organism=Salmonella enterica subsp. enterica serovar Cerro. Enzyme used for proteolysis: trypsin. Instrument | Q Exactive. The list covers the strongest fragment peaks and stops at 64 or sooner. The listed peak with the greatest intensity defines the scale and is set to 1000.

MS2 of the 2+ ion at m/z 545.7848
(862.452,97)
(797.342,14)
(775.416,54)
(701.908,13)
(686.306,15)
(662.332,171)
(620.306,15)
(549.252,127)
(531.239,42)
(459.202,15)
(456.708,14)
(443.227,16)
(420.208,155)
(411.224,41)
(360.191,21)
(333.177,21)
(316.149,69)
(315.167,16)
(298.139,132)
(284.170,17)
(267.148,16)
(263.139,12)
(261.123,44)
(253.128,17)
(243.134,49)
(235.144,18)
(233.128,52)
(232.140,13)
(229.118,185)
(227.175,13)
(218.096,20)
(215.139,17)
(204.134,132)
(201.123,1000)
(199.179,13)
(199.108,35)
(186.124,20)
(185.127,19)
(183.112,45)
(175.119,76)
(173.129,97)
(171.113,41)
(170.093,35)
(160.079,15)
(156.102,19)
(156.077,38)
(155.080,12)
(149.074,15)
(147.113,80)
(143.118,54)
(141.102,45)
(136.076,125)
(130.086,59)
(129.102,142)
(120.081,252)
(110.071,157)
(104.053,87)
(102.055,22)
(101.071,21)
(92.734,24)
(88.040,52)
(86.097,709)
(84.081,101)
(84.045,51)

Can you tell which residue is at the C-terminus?
Lysine, symbol K.

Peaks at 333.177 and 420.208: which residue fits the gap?
A gap of 87.031 fits serine (S), residue mass 87.032.

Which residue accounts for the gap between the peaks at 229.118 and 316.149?
Spacing 87.031 -> serine (S), residue mass 87.032.

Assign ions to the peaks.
{"147.113": "y1 +K", "204.134": "y2 +G", "333.177": "y3 +E", "420.208": "y4 +S", "549.252": "y5 +E", "662.332": "y6 +L", "775.416": "y7 +L", "862.452": "y8 +S", "229.118": "b2 +DL", "316.149": "b3 +S", "129.102": "y1-H2O", "130.086": "y1-NH3", "186.124": "y2-H2O", "315.167": "y3-H2O", "531.239": "y5-H2O", "298.139": "b3-H2O", "411.224": "b4-H2O", "88.040": "a1", "201.123": "a2", "199.179": "LL-CO internal", "215.139": "LE-CO internal", "227.175": "LL internal", "243.134": "LE internal", "84.045": "imm(E-H2O)", "84.081": "imm(K-NH3)", "86.097": "imm(L/I)", "102.055": "imm(E)"}

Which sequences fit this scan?
1. DLSLLESEGK: near certain, 99%

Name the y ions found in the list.
y1, y2, y3, y4, y5, y6, y7 and y8.